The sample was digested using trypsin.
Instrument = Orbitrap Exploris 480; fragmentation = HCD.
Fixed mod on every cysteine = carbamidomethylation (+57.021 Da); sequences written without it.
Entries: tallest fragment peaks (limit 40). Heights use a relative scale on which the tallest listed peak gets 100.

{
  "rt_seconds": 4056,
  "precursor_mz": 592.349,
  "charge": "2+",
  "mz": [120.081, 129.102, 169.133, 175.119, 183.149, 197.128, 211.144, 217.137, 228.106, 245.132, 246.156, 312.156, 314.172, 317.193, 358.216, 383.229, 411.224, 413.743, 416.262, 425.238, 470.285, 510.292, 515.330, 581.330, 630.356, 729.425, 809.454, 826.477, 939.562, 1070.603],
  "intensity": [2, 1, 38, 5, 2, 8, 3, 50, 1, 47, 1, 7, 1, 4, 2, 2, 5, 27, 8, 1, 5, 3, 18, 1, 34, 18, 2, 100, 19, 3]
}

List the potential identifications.
LMLPVDVVAAR (99%)

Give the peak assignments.
internal PV-CO (169.133); y1 (175.119); internal LP-CO (183.149); internal PV (197.128); internal LP (211.144); a2 (217.137); b2 (245.132); y2 (246.156); internal PVD (312.156); internal VDV (314.172); y3 (317.193); b3 (358.216); internal PVDV (411.224); y8(2+) (413.743); y4 (416.262); internal LPVD (425.238); y9(2+) (470.285); internal PVDVV (510.292); y5 (515.330); internal PVDVVA (581.330); y6 (630.356); y7 (729.425); y8-NH3 (809.454); y8 (826.477); y9 (939.562); y10 (1070.603)

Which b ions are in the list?
b2 and b3.

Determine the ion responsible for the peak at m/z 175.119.
At m/z 175.119: y1, corresponding to the last residue (R), charge 1+.